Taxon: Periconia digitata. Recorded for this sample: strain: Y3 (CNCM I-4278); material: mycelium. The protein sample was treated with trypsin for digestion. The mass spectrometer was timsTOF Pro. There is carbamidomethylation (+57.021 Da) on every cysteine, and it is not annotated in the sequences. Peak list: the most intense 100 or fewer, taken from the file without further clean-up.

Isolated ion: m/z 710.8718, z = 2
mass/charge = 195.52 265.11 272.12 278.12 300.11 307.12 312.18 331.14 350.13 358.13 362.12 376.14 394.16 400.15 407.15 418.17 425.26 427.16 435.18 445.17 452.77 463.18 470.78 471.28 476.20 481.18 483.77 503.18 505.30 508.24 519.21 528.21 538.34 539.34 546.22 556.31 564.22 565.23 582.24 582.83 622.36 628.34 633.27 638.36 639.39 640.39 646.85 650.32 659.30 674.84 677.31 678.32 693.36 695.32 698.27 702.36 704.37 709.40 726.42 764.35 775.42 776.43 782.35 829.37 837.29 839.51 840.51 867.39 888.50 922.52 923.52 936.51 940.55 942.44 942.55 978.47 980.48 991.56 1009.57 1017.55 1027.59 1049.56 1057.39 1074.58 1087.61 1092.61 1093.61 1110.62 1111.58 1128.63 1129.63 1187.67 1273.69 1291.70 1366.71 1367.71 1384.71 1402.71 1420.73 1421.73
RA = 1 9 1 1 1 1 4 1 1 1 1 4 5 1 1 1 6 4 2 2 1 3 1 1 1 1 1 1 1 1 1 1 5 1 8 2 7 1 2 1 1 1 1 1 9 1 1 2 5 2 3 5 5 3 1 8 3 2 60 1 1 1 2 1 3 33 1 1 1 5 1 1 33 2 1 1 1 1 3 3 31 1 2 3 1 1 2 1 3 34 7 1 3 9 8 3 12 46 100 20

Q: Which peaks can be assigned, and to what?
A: 312.18 (y2 +HR), 425.26 (y3 +L), 538.34 (y4 +L), 639.39 (y5 +T), 726.42 (y6 +S), 839.51 (y7 +L), 940.55 (y8 +T), 470.78 (y8++), 1027.59 (y9 +S), 1128.63 (y10 +T), 1291.70 (y11 +Y), 394.16 (b3 +EYT), 481.18 (b4 +S), 582.24 (b5 +T), 695.32 (b6 +L), 782.35 (b7 +S), 622.36 (y5-NH3), 1009.57 (y9-H2O), 505.30 (y9-H2O++), 1110.62 (y10-H2O), 556.31 (y10-NH3++), 1273.69 (y11-H2O), 376.14 (b3-H2O), 463.18 (b4-H2O), 564.22 (b5-H2O), 677.31 (b6-H2O), 764.35 (b7-H2O), 978.47 (b9-H2O), 265.11 (a2), 702.36 (parent-NH3++), 1420.73 (parent), 471.28 (y8++ isotope), 539.34 (y4 isotope), 565.23 (b5-H2O isotope), 640.39 (y5 isotope), 840.51 (y7 isotope), 1129.63 (y10 isotope), 1421.73 (parent isotope)

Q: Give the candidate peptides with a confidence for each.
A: EYTSTLSTLLHR (confidence 0.99)

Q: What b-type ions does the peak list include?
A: b3, b4, b5, b6 and b7.

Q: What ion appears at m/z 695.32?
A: m/z: 695.32 | Ion: b6 | Description: the first 6 residues (EYTSTL), charge 1+

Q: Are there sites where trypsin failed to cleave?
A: Missed sites: 0.

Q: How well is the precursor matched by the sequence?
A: Against the calculated m/z of 710.8752, the error is -4.7 ppm.